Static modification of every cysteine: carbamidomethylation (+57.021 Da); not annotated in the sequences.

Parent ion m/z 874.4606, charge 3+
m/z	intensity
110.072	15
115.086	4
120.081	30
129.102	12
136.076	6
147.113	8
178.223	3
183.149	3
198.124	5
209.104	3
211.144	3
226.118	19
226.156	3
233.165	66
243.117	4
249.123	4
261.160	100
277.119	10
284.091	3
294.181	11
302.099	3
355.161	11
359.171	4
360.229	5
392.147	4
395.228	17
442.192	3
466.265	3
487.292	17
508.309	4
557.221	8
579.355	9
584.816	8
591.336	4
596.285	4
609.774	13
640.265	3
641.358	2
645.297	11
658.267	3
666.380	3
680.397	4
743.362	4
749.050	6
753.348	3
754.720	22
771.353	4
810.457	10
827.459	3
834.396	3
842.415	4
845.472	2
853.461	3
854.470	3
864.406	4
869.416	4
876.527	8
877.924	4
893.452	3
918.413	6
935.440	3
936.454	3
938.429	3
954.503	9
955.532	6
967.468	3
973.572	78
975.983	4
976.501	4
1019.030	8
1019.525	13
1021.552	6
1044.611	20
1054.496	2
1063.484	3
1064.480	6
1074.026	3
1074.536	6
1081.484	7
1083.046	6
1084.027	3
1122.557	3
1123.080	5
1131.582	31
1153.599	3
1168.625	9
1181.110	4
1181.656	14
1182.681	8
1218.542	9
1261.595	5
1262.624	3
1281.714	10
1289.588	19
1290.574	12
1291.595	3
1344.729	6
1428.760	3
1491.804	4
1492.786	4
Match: LFVPQESDTLFYHAPPLSAITFK
Certainty: confident, 99%
Elemental formula: C126H185N27O34
Calculated monoisotopic mass: 2620.3577 Da
Precursor mass error: +0.9 ppm
Neutral mass: 2620.360 Da
Order not shown by the fragments: L1-F2, S7-D8, T9-L10, P16-L17
Labelled peaks: 147.113 y1 +K, 294.181 y2 +F, 395.228 y3 +T, 508.309 y4 +I, 579.355 y5 +A, 666.380 y6 +S, 876.527 y8 +PL, 973.572 y9 +P, 487.292 y9(2+), 1044.611 y10 +A, 1181.656 y11 +H, 591.336 y11(2+), 1344.729 y12 +Y, 1491.804 y13 +F, 853.461 y15(2+) +TL, 954.503 y17(2+) +SD, 1019.030 y18(2+) +E, 1083.046 y19(2+) +Q, 1131.582 y20(2+) +P, 754.720 y20(3+), 1181.110 y21(2+) +V, 261.160 b2 +LF, 360.229 b3 +V, 129.102 y1-18, 1074.026 y19-18(2+), 1074.536 y19-17(2+), 1122.557 y20-18(2+), 1123.080 y20-17(2+), 233.165 a2, 183.149 internal PL-28, 198.124 internal PQ-28, 209.104 internal HA, 211.144 internal PL, 226.118 internal PQ, 249.123 internal TF, 355.161 internal PQE, 442.192 internal PQES, 466.265 internal PPLSA, 557.221 internal PQESD, 658.267 internal PQESDT, 110.072 H immonium, 120.081 F immonium, 136.076 Y immonium, 1019.525 y18(2+)+i

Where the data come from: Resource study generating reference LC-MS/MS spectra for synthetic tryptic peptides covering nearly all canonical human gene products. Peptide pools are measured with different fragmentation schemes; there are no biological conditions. Recorded for this sample: run type: standard. Which fragmentation method? HCD. Material: synthetic peptides.